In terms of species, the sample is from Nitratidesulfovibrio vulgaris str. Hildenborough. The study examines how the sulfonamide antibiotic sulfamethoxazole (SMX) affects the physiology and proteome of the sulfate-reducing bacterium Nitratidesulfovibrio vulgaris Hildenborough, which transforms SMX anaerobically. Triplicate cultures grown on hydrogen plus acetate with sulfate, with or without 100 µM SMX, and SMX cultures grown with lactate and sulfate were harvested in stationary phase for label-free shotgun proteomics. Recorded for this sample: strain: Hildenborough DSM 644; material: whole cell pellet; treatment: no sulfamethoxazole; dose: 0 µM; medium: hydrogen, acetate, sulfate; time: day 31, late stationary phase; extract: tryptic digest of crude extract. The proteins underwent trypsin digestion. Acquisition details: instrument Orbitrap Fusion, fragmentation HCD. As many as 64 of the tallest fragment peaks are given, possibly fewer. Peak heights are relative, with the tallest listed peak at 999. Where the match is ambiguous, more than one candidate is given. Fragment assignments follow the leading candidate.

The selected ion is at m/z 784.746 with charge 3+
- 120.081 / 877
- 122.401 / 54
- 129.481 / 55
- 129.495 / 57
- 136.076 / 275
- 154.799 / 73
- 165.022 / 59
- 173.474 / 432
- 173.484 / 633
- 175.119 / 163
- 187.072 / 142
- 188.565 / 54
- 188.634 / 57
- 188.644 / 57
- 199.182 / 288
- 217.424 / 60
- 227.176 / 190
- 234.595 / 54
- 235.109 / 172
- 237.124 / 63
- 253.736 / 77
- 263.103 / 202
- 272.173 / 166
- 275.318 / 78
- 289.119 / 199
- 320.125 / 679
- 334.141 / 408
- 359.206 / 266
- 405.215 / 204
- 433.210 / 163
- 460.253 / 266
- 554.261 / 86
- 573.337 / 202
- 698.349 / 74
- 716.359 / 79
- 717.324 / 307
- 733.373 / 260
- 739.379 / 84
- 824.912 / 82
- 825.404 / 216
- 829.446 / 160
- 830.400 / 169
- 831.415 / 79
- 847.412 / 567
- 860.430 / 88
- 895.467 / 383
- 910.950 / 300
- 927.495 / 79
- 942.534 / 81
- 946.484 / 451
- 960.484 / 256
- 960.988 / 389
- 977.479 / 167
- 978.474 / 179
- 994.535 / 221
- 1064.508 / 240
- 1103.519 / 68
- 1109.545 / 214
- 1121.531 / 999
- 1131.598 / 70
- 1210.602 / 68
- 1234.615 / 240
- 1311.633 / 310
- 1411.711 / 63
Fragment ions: 175.119 -> y1 +R | 272.173 -> y2 +P | 359.206 -> y3 +S | 460.253 -> y4 +T | 573.337 -> y5 +I | 733.373 -> y6 +C[Carbamidomethyl] | 847.412 -> y7 +N | 946.484 -> y8 +V | 1109.545 -> y9 +Y | 1210.602 -> y10 +T | 1311.633 -> y11 +T | 227.176 -> b2 +LL | 829.446 -> b9 | 942.534 -> b10 +L | 199.182 -> a2 | 136.076 -> imm Y
Possible identities:
#1 LLTGSATGQLVTTYVNC[Carbamidomethyl]ITSPR, 99%
Modified residues: carbamidomethylation on C17
Elemental formula: C101H170N28O34S
Bonds covered: 14 of 21
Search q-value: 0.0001
Source protein: Iron-sulfur cluster-binding protein (DVU_1782, Q72B56)
Order taken from the database: T3-Q9